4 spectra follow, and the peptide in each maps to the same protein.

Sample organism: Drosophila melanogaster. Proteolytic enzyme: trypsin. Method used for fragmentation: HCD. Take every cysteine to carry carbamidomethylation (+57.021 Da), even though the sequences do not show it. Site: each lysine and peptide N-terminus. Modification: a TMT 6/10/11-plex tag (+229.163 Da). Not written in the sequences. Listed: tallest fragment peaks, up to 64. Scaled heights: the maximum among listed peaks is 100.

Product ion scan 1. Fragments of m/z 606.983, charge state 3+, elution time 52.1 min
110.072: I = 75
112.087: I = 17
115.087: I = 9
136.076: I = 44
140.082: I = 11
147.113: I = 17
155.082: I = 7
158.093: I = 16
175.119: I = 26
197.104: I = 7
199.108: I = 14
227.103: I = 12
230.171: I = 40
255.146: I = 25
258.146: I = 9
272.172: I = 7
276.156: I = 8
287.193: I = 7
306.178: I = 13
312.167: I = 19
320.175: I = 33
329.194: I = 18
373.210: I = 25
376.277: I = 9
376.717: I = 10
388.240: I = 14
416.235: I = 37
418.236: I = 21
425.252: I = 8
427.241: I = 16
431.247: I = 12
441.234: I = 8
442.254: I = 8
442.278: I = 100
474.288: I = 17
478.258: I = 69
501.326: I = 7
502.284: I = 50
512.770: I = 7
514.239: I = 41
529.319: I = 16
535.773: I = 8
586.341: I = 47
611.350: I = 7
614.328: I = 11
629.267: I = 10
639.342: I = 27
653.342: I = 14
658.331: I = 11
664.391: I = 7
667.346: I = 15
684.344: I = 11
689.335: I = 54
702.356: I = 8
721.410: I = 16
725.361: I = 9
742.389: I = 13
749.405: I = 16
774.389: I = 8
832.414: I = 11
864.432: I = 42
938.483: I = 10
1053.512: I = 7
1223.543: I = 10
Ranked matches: {"GEIGYN(deam)GRQGDIGPR": "99%"}
Fragment annotation:
442.278: y4
478.258: y9^2
689.335: b11^2
586.341: b4
136.076: immonium Y
864.432: b6
230.171: cleaved tag
416.235: b2
175.119: y1
255.146: y2-17
312.167: y3-17
329.194: y3
112.087: immonium R-17
749.405: b5
721.410: a5
158.093: y1-17
529.319: b3
388.240: a2
742.389: y7
614.328: y6
938.483: y9-17
725.361: y7-17
774.389: b13^2
441.234: y8-17^2
425.252: y4-17
702.356: y13^2
535.773: y10^2
155.082: internal GP
287.193: b1
501.326: a3
272.172: y2
1053.512: y10-17

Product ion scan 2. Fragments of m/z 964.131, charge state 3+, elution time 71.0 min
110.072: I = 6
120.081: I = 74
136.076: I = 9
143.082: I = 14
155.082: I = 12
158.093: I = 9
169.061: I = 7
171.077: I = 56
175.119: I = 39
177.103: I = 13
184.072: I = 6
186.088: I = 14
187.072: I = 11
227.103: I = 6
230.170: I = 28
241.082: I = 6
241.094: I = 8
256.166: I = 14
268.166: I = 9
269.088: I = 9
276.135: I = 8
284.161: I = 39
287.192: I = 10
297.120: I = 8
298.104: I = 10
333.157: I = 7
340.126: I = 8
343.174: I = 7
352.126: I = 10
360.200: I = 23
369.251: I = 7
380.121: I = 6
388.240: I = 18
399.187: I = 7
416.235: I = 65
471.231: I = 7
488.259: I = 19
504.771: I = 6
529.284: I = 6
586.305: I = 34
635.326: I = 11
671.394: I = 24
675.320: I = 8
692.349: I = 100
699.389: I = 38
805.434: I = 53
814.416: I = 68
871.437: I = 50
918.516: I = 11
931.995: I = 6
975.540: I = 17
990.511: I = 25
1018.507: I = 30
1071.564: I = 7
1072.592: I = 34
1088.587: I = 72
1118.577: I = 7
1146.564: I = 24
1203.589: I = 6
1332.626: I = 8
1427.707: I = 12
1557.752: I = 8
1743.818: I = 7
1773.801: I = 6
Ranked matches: {"GEP(ox)GLDGFQGEEGDGGAPGLIGFQGQR": "90%"}
Fragment annotation:
692.349: y6
120.081: immonium F
814.416: b6
416.235: b2
171.077: internal P(ox)G
805.434: y7
871.437: b7
284.161: internal P(ox)GL
175.119: y1
699.389: b5
1072.592: y10
586.305: b4
1018.507: b8
230.170: cleaved tag
990.511: a8
1146.564: b9
671.394: a5
360.200: y3
488.259: y4
388.240: a2
975.540: y9
143.082: internal P(ox)G-28
186.088: internal QG
155.082: internal PG
187.072: internal GE
918.516: y8
635.326: y5
287.192: b1
158.093: y1-17
268.166: internal PGL
1332.626: b11
675.320: y6-17
276.135: internal FQ
343.174: y3-17
471.231: y4-17
1118.577: a9
399.187: internal P(ox)GLD
169.061: internal GE-18
333.157: internal GFQ
1203.589: b10
529.284: b3

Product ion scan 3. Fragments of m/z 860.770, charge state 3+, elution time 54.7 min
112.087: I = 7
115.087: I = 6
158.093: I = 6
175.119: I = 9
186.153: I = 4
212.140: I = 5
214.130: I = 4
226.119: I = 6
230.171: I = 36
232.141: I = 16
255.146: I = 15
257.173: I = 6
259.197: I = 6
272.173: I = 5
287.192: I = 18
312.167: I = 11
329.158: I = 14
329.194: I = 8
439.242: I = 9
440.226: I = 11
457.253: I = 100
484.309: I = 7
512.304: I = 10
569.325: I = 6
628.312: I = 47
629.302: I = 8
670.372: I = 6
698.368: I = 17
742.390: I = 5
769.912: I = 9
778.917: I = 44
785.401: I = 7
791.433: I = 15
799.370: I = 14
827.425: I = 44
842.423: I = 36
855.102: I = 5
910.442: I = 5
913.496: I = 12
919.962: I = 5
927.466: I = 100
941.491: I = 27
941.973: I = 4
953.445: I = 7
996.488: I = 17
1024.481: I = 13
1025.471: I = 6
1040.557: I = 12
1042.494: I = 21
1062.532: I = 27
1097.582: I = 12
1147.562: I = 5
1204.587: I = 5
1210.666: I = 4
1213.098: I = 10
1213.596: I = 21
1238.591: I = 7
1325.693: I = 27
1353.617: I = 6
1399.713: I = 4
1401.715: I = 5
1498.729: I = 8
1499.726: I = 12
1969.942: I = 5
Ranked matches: {"GPQGESGVVGLDGRN(deam)GQIGDQGPR": "99%"}
Fragment annotation:
927.466: y9
457.253: y4
628.312: y12^2
827.425: b15^2
842.423: b7
230.171: cleaved tag
1062.532: b20^2
941.491: b8
1325.693: b12
1042.494: y10
287.192: b1
698.368: b5
255.146: y2-17
329.158: internal DGR
1024.481: y10-18
1040.557: b9
913.496: a8
1097.582: b10
440.226: y4-17
312.167: y3-17
512.304: b3
439.242: y4-18
175.119: y1
769.912: b14^2
629.302: y6
329.194: y3
1238.591: y12-17
785.401: b6
112.087: immonium R-17
484.309: a3
1025.471: y10-17
226.119: internal PQ
569.325: b4
158.093: y1-17
670.372: a5
1353.617: y13-17
259.197: a1
910.442: y9-17
1147.562: y23^2
919.962: b17^2
272.173: y2
855.102: p-17^3
742.390: y7
941.973: y19^2
214.130: internal GR
1210.666: b11

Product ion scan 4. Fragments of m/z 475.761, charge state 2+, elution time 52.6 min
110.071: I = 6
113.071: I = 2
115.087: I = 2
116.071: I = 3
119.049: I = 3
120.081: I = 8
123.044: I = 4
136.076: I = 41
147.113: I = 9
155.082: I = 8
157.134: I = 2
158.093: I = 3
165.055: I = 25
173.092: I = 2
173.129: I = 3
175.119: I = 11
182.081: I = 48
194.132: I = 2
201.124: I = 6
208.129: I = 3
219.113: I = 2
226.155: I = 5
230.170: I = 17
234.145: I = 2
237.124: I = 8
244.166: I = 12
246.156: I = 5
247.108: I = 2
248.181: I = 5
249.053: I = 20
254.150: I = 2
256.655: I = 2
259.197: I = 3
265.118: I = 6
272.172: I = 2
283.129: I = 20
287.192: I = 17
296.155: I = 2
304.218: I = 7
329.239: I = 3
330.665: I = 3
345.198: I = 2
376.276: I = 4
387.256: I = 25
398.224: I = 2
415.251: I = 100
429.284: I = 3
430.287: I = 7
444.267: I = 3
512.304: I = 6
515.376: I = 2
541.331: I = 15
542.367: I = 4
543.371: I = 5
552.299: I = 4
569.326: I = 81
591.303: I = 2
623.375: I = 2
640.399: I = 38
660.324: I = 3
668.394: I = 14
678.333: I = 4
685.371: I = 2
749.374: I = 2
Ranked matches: {"GQPGVTY": "99%"}
Fragment annotation:
415.251: b2
569.326: b4
182.081: y1
136.076: immonium Y
640.399: a5
387.256: a2
283.129: y2
230.170: cleaved tag
287.192: b1
541.331: a4
668.394: b5
155.082: internal PG
265.118: y2-18
512.304: b3
201.124: internal VT
552.299: b4-17
259.197: a1
173.129: internal VT-28
254.150: internal PGV
398.224: b2-17

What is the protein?
Viking, isoform A (vkg, Q9VMV5).